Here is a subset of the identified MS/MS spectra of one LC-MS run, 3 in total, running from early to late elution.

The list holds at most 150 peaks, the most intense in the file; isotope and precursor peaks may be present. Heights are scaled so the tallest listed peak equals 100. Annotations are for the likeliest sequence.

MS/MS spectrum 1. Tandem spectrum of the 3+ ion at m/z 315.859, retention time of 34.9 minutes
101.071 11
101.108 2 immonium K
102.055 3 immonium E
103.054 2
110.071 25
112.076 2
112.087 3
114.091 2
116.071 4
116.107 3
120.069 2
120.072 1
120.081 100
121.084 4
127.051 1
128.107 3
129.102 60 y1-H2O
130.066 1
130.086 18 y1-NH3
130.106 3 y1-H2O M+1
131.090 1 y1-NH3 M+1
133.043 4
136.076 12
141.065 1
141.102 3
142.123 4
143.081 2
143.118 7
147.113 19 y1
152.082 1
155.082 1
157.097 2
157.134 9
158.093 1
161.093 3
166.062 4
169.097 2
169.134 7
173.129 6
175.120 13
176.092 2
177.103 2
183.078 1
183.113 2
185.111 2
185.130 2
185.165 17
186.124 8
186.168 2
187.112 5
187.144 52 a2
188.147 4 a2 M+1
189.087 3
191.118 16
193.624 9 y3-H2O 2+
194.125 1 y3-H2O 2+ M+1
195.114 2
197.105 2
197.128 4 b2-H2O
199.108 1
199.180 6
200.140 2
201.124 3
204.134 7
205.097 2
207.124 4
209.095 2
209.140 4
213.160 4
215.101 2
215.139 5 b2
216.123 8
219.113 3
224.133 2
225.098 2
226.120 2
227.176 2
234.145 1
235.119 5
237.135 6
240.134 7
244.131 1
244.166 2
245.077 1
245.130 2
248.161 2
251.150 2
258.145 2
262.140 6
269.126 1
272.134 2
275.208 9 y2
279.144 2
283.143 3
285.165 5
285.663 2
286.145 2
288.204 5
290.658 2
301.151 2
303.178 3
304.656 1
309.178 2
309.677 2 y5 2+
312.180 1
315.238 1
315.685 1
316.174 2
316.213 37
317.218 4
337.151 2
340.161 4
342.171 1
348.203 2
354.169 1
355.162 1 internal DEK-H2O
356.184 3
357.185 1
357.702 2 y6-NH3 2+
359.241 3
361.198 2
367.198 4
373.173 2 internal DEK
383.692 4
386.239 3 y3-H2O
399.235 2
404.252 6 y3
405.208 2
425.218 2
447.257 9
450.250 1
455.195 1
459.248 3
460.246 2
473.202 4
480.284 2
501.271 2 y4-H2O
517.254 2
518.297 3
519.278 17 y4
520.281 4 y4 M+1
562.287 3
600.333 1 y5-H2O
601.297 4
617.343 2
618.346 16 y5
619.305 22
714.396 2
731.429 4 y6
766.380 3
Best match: TILVDEKK
Probability correct: 0.99
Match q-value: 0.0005; Stretches of unproven order: T1-I2

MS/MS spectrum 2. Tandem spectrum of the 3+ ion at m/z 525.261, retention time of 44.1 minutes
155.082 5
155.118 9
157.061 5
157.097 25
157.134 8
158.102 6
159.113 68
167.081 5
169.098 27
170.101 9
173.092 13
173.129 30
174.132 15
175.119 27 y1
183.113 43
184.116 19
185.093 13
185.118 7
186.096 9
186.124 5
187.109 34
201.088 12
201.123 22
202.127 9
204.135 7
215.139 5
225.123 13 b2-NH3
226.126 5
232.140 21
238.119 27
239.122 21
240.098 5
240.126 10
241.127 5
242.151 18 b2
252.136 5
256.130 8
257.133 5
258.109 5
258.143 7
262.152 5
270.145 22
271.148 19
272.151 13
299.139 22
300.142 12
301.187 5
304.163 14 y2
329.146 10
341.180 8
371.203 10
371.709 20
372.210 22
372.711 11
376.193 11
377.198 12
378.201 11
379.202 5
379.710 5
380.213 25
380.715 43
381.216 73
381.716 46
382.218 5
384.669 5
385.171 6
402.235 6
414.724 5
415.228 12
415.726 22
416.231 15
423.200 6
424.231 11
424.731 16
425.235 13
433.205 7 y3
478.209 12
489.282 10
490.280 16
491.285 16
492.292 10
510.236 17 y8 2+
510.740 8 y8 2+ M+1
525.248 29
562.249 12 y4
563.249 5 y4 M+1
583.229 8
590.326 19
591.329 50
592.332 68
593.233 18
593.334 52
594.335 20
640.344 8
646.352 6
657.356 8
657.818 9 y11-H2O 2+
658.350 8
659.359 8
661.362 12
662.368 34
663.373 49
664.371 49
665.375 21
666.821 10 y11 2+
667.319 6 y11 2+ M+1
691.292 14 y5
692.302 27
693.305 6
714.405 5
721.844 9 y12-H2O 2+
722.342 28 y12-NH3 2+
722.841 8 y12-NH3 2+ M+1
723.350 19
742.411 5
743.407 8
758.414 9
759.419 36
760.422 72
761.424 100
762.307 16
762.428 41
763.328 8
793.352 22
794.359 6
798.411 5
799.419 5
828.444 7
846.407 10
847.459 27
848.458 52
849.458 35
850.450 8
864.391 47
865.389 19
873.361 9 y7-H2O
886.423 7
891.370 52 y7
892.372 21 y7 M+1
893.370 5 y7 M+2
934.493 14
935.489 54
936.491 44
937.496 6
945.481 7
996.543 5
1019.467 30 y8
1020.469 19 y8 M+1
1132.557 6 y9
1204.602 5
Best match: IQEAIKEAEEEER
Probability correct: 0.90
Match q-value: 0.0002; Stretches of unproven order: I1-Q2, E3-A4, E7-A8

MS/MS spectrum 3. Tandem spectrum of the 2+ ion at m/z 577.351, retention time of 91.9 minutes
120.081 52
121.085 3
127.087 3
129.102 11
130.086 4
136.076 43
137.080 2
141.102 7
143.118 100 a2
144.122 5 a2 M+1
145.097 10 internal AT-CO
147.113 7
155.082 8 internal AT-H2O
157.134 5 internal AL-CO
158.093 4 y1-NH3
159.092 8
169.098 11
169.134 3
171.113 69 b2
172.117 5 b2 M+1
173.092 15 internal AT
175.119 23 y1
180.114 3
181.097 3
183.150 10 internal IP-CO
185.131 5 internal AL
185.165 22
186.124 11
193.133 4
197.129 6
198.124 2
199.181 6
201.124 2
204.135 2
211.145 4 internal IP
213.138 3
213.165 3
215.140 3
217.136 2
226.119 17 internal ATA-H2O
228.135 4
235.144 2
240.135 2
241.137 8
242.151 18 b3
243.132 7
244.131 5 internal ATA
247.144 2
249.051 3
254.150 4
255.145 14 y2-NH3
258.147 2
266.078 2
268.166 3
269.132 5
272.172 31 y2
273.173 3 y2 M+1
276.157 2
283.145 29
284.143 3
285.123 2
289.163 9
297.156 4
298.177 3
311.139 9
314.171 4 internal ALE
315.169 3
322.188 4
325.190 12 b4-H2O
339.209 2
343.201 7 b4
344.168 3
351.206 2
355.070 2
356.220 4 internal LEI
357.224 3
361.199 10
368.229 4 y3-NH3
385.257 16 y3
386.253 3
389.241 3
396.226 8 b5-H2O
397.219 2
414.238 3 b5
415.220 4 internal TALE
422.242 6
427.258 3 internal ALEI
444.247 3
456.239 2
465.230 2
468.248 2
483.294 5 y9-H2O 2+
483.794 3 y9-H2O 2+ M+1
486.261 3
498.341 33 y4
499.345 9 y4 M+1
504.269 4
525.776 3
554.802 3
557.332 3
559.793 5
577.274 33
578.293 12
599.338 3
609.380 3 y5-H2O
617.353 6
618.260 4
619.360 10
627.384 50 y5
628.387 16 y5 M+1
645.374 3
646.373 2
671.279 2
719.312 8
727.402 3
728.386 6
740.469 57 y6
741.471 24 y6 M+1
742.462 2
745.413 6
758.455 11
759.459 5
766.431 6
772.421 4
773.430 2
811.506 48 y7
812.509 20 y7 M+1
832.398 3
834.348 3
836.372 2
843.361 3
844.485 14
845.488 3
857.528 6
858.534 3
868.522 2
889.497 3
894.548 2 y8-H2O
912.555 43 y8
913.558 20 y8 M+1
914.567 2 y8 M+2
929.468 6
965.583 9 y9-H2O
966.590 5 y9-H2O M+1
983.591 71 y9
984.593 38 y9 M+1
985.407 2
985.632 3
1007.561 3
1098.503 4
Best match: AVATALEIIPR
Probability correct: 0.99
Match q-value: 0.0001; Stretches of unproven order: A1-V2

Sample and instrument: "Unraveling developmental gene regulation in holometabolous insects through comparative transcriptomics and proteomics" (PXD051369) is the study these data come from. Sample source (organism): Bombyx mori. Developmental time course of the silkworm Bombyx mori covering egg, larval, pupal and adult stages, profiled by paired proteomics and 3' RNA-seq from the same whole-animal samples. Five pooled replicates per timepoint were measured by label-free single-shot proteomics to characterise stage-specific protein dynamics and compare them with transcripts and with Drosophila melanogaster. Sample details: material: whole animal; time: egg, freshly laid (white); stage: egg. Protease used: trypsin. The measurements used Orbitrap Exploris 480 as the mass spectrometer and HCD for fragmentation.